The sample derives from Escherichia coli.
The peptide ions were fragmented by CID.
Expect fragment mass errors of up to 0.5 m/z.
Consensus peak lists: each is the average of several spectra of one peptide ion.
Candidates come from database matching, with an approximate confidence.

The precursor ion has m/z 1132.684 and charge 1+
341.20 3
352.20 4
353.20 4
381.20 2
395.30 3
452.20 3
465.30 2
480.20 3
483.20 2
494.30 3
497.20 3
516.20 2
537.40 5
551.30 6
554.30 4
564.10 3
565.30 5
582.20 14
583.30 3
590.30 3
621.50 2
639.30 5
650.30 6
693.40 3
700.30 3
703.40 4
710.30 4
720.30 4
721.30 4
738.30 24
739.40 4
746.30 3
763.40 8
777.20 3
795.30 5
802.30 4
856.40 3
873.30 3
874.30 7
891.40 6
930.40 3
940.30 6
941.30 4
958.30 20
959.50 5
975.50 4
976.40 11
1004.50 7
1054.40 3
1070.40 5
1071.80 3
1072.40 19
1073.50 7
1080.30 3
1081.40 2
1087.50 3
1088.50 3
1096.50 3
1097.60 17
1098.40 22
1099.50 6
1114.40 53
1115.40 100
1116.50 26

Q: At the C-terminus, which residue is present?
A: Arginine (R)

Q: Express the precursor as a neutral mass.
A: The expression (m/z − 1.00728) × 1 evaluates to 1131.677 Da.

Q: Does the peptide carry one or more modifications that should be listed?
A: No.

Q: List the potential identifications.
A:
  KLQLVGVGYR - high, 99%

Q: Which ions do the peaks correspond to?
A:
y7	763.40
b5	582.20
b7 +GV	738.30
b9 +GY	958.30
p-H2O	1114.40
p-NH3	1115.40
b5 isotope	583.30
b7 isotope	739.40